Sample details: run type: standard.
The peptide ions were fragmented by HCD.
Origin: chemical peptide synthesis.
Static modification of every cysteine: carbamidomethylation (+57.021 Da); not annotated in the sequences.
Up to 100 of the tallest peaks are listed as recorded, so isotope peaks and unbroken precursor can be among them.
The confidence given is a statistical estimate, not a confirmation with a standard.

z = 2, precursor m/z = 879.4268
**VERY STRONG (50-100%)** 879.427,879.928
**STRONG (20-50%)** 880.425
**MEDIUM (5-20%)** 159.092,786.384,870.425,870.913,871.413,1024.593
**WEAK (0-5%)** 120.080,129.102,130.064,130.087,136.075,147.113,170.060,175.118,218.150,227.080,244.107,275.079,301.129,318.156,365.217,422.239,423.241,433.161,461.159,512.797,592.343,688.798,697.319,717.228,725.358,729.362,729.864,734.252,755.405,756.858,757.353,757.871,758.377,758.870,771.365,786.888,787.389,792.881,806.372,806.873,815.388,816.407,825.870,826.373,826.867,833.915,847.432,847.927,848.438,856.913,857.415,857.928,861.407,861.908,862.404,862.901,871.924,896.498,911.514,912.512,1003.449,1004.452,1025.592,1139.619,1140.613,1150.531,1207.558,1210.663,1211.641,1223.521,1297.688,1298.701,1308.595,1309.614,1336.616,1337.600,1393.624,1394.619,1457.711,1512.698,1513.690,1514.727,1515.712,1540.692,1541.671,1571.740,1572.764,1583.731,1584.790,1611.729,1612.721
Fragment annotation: imm F = 120.08, y1-H2O = 129.10, y1-NH3 = 130.09, imm Y = 136.08, y1 = 147.11, imm W = 159.09, y2 = 218.15, b2 = 244.11, int(GGC) = 275.08, b3 = 301.13, y3 = 365.22, y4 = 422.24, y4 isotope = 423.24, a4 = 433.16, b4 = 461.16, y9++ = 512.80, y6 = 592.34, b13-NH3++ = 688.80, b13++ = 697.32, y13++ = 729.36, y13++ isotope = 729.86, b7 = 734.25, y7 = 755.41, y14++ = 757.87, y14++ isotope = 758.38, y15++ = 786.38, y15++ isotope = 786.89, y15++ 2nd isotope = 787.39, b15++ = 806.37, b15++ isotope = 806.87, p-H2O++ = 870.43, p-NH3++ = 870.91, p-NH3++ isotope = 871.41, p++ = 879.43, p++ isotope = 879.93, p++ 2nd isotope = 880.43, y8 = 911.51, y8 isotope = 912.51, b9 = 1003.45, b9 isotope = 1004.45, y9 = 1024.59, y9 isotope = 1025.59, y10 = 1139.62, y10 isotope = 1140.61, y11 = 1210.66, b11 = 1223.52, y12 = 1297.69, y12 isotope = 1298.70, b12 = 1336.62, b13 = 1393.62, b13 isotope = 1394.62, y13 = 1457.71, a14 = 1512.70, a14 isotope = 1513.69, y14 = 1514.73, b14 = 1540.69, y15 = 1571.74, a15 = 1583.73, b15 = 1611.73, b15 isotope = 1612.72
Plausible peptides:
- WGGCSADIRYGIGFAK (confidence 0.99)
Modifications: only the fixed ones
Calculated mass: 1756.8355 Da
Mass error: +2.0 ppm
Neutral mass: 1756.839 Da
Residues the ladder does not order: none